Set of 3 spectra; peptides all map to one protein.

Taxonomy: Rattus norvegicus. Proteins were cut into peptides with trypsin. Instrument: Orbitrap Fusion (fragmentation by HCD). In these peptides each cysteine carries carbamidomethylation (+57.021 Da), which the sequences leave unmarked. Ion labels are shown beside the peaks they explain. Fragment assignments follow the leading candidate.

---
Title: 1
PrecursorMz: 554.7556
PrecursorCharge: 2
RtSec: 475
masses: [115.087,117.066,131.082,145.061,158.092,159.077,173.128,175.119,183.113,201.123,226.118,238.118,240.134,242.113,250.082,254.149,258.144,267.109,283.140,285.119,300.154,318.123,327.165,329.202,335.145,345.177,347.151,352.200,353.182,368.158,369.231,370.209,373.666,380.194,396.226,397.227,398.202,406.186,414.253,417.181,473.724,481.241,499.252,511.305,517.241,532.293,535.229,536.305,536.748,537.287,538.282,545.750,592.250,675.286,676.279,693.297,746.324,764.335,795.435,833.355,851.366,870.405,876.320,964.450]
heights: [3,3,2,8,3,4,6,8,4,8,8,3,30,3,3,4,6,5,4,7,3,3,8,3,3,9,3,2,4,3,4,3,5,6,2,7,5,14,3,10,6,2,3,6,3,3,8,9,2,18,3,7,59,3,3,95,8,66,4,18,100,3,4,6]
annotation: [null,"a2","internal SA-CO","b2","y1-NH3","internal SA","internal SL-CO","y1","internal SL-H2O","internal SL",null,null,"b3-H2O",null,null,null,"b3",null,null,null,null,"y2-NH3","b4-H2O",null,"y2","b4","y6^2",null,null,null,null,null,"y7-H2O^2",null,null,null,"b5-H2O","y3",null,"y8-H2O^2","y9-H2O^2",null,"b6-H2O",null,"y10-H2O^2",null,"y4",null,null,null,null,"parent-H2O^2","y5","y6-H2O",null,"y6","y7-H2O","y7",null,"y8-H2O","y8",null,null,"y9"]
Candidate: GSLSATGEACR
Certainty: confident

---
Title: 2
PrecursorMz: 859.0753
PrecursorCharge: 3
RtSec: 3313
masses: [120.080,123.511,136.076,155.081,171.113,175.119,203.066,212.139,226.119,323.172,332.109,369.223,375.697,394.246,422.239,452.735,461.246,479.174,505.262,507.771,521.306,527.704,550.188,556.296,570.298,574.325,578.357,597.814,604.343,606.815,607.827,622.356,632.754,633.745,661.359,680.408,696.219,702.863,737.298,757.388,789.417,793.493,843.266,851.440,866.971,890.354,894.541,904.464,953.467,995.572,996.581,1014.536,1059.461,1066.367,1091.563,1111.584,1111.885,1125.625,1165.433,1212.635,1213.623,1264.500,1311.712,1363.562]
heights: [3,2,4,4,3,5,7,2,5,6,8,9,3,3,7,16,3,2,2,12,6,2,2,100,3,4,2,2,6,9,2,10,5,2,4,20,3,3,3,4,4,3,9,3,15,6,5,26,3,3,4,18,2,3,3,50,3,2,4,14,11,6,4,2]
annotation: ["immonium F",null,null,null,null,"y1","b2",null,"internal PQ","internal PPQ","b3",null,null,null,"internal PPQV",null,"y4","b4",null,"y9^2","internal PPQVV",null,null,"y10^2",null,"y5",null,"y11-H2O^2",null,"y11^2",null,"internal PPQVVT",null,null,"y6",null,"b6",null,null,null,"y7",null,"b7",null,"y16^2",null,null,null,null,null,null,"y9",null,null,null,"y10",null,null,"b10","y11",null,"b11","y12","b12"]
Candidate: SDEFGCM(ox)PPQVVTPPQQSIQASR
Certainty: probable

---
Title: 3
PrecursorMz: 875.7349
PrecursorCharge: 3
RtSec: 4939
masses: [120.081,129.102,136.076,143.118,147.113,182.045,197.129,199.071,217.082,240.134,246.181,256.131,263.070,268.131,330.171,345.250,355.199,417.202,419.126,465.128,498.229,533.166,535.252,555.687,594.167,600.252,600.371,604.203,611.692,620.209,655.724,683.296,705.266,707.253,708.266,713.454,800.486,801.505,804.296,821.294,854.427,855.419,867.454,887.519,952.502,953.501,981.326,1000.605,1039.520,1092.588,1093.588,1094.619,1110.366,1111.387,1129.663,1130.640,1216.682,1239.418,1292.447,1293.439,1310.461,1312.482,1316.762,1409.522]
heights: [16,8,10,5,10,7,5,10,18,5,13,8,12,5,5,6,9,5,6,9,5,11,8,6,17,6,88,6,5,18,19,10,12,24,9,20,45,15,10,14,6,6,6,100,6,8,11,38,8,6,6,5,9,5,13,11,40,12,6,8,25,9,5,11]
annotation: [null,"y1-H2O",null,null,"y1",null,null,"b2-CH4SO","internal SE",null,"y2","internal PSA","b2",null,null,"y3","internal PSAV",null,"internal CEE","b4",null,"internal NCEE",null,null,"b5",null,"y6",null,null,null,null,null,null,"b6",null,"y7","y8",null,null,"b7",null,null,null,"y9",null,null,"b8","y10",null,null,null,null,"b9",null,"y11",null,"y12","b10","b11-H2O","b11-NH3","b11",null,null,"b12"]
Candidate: DM(ox)SDELNCEEAVSEISSLPSAVVK
Certainty: confident

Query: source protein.
Heparan sulfate proteoglycan 2 (Hspg2, F1LTJ5).